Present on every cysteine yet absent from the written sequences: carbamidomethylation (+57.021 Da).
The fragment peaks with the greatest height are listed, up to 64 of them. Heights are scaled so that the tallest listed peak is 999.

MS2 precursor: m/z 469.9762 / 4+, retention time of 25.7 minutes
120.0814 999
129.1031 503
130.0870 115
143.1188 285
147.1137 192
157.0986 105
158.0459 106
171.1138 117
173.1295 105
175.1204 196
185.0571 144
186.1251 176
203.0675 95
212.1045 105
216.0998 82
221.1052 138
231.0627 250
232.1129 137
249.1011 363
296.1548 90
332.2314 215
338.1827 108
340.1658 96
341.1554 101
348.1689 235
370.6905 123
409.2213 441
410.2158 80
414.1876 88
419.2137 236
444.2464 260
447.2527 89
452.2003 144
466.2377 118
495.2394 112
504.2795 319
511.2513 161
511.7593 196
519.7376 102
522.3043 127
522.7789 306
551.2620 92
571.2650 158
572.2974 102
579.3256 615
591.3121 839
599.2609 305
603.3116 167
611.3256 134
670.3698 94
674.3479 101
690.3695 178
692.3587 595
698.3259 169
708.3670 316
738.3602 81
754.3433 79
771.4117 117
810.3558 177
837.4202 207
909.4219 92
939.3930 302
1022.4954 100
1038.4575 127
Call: VGQEHFPNEFTSGDGKK
Confidence in the match: 99%
Modifications: none
Formula: C82H121N23O28
Calculated mass: 1875.8751 Da
Mass error: +0.3 ppm
Intensity explained: 37%
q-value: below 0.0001
Protein match: Beta-ureidopropionase (Upb1, Q8VC97)
Position in protein: 289-305
Taxon: Mus musculus
Measured neutral mass: 1875.876 Da
Order taken from the database: V1-G2, Q3-H5, P7-N8, G15-K16
Fragment assignments:
* 147.11 = y_1 +K
* 332.23 = y_3 +GK
* 447.25 = y_4 +D
* 504.28 = y_5 +G
* 591.31 = y_6 +S
* 296.15 = y_6^2+
* 692.36 = y_7 +T
* 157.10 = b_2 +VG
* 551.26 = b_5 +QEH
* 698.33 = b_6 +F
* 909.42 = b_8 +PN
* 1038.46 = b_9 +E
* 519.74 = b_9^2+
* 130.09 = y_1-NH3
* 674.35 = y_7-H2O
* 341.16 = b_6-NH3^2+
* 129.10 = a_2
* 120.08 = imm. F

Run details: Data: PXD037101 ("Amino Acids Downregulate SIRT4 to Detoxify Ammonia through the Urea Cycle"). The biological material was derived from Mus musculus. Sample details: material: liver; extract: carbamyl-lysine peptide immunoenrichment. The protease used was trypsin. Acquired on Orbitrap Fusion Lumos with HCD.